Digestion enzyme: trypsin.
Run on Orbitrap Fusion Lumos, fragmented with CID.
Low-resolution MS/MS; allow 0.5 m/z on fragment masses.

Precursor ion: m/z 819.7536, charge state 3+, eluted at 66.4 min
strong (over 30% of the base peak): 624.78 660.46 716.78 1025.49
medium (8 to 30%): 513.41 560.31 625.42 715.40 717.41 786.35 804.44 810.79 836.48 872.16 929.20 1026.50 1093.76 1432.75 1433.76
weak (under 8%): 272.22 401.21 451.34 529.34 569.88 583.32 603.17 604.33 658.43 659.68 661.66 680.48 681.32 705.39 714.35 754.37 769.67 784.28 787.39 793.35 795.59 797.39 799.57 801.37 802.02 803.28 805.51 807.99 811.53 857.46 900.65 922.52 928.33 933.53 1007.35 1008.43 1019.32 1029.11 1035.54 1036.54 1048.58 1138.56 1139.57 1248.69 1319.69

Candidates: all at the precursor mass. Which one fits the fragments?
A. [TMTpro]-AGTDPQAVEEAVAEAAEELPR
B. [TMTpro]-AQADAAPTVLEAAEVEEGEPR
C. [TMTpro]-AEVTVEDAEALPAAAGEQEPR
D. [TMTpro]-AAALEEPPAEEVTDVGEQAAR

Selected: C, [TMTpro]-AEVTVEDAEALPAAAGEQEPR.

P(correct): 0.99
Annotation:
y2 272.22
y3 401.21
y10^2 513.41
y4 529.34
b8^2 560.31
y11^2 569.88
b9^2 624.78
y5 658.43
b10^2 660.46
y6 715.40
b11^2 716.78
y7 786.35
y7 isotope 787.39
b5 804.44
b5 isotope 805.51
b14^2 836.48
y8 857.46
b15^2 872.16
b16^2 900.65
y9 928.33
b6 933.53
y10 1025.49
y10 isotope 1026.50
b18^2 1029.11
b7 1048.58
b19^2 1093.76
y11 1138.56
y11 isotope 1139.57
b9 1248.69
b10 1319.69
b11 1432.75
b11 isotope 1433.76